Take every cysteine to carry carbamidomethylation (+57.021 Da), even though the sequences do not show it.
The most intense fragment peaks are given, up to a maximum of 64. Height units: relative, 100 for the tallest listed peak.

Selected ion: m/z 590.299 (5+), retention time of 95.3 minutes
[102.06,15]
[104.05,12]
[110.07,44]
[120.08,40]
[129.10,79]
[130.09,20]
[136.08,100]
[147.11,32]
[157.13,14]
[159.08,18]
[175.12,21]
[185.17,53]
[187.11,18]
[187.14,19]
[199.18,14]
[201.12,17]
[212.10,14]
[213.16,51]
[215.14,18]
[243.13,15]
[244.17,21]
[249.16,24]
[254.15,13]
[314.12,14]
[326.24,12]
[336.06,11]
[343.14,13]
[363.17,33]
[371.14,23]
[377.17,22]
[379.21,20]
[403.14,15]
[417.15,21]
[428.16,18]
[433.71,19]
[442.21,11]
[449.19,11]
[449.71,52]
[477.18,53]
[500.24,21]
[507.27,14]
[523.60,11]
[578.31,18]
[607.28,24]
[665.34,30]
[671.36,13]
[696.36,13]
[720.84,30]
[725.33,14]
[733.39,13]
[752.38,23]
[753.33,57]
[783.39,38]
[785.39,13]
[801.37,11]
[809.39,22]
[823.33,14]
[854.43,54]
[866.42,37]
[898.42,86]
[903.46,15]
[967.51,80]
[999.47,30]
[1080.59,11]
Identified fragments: 147.11 (y1 +K), 607.28 (y5), 801.37 (y7 +GH), 898.42 (y8 +P), 449.71 (y8^2), 999.47 (y9 +T), 500.24 (y9^2), 720.84 (y13^2), 523.60 (y14^3 +K), 477.18 (b4), 753.33 (b6 +IY), 377.17 (b6^2), 866.42 (b7 +L), 433.71 (b7^2), 129.10 (y1-H2O), 130.09 (y1-NH3), 449.19 (a4), 343.14 (PNM internal), 442.21 (PNMV internal), 102.06 (E immonium), 104.05 (M immonium), 110.07 (H immonium), 136.08 (Y immonium)
Best hit: SDHHIYLEGTLLKPNMVTPGHACTQK [90%]
Modifications: only the fixed ones
Formula: C128H203N37O39S2
Backbone bonds with an ion: 10 of 25
From protein: Fructose-bisphosphate aldolase A (ALDOA, P04075)
Protein's organism: Homo sapiens
Observed mass: 2946.459 Da

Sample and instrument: Species of origin: Homo sapiens. Fragmentation technique: HCD.